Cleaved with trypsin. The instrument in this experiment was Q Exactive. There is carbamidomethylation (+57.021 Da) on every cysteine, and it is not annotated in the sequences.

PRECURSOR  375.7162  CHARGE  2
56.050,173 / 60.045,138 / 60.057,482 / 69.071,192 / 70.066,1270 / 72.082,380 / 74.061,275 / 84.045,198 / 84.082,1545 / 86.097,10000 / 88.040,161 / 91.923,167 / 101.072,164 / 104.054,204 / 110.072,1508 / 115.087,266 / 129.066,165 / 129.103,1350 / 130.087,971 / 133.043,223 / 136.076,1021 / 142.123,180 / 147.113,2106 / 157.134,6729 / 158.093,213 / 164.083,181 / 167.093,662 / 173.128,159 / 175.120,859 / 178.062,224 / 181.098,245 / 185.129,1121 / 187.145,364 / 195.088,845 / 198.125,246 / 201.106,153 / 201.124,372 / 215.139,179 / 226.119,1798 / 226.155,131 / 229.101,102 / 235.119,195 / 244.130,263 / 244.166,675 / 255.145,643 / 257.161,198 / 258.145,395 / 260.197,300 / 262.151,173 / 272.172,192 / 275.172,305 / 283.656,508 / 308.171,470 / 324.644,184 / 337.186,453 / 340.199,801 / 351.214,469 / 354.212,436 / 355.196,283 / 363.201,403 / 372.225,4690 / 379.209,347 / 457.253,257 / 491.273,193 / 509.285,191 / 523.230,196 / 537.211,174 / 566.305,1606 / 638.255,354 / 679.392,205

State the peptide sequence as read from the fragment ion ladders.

Given a precursor m/z of 375.7162 and a charge of 2+, the neutral mass equals 749.418 Da.

Reading from the C-terminal end, the y series starts at water plus a proton (19.018):
y1 147.113: +128.095 = K
y2 275.172: +128.059 = Q
y3 372.225: +97.053 = P
y4 509.285: +137.060 = H
y5 566.305: +57.020 = G
y6 679.392: +113.087 = L/I
From the end of the y ladder to the whole peptide (MH+): 71.03 = A

With a proton (1.007) as the starting point, the b ladder from the N-terminus reads:
b2 185.129: +184.122 = a gap, perhaps A + L/I
b4 379.209: +194.080 = a gap, perhaps G + H
From the final b ion to the whole peptide (MH+ minus water): 353.21 = residues left unassigned

The peptide assignment is ALGHPQK, for which the calculated mass is 749.418 Da. The ladders do not distinguish L from I.

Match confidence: 0.99
Fragment assignments:
- 70.07: Imm-P
- 84.05: Imm-Q-NH3
- 84.08: Imm-K-NH3
- 86.10: Imm-L/I
- 101.07: Imm-Q
- 110.07: Imm-H
- 129.10: y1-H2O
- 130.09: y1-NH3
- 147.11: y1
- 157.13: a2
- 167.09: internal-GH-CO
- 185.13: b2
- 195.09: internal-GH
- 198.13: internal-PQ-CO
- 226.12: internal-PQ
- 235.12: internal-HP
- 255.15: y4²⁺
- 257.16: y2-H2O
- 258.15: y2-NH3
- 275.17: y2
- 283.66: y5²⁺
- 308.17: internal-LGH
- 340.20: y6²⁺
- 351.21: a4
- 354.21: y3-H2O
- 355.20: y3-NH3
- 372.23: y3
- 379.21: b4
- 491.27: y4-H2O
- 509.29: y4
- 566.31: y5
- 679.39: y6